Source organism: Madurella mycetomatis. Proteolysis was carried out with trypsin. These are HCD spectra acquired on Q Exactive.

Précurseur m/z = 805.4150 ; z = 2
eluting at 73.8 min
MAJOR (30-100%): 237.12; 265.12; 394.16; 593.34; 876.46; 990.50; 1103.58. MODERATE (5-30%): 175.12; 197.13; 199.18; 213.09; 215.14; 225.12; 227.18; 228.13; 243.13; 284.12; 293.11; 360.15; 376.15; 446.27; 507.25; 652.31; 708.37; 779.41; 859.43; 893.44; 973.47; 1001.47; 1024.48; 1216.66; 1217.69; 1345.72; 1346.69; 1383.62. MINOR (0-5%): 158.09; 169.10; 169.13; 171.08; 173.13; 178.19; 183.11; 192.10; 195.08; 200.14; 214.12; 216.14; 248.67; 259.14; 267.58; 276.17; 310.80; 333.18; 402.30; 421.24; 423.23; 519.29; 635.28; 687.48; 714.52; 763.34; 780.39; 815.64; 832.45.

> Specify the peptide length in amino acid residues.
It contains 14 residues.

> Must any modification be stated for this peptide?
Nope.

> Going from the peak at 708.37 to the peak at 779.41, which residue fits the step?
Here the gap is 71.04, a match for alanine (A) with its residue mass of 71.04.

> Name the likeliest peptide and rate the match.
TYEILNPADFGLTR
Conf.: secure, 99%
Competing matches: none in contention

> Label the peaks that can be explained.
y1 = 175.12, y2 = 276.17, y4 = 446.27, y5 = 593.34, y6 = 708.37, y7 = 779.41, y8 = 876.46, y9 = 990.50, y10 = 1103.58, y12 = 1345.72, b2 = 265.12, b3 = 394.16, b4 = 507.25, y1-17 = 158.09, y2-17 = 259.14, y8-17 = 859.43, y9-17 = 973.47, b3-18 = 376.15, a2 = 237.12, int. PA = 169.10, int. LT-18 = 197.13, int. IL-28 = 199.18, int. LN-28 = 200.14, int. LT = 215.14, int. EI-18 = 225.12, int. IL = 227.18, int. LN = 228.13, int. EI = 243.13, int. PAD = 284.12, int. YE = 293.11

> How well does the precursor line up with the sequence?
The computed m/z is 805.4147; the error is therefore +0.4 ppm.

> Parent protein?
homocitrate synthase (MMYC01_204791, A0A175W3F7), residues 334 to 347.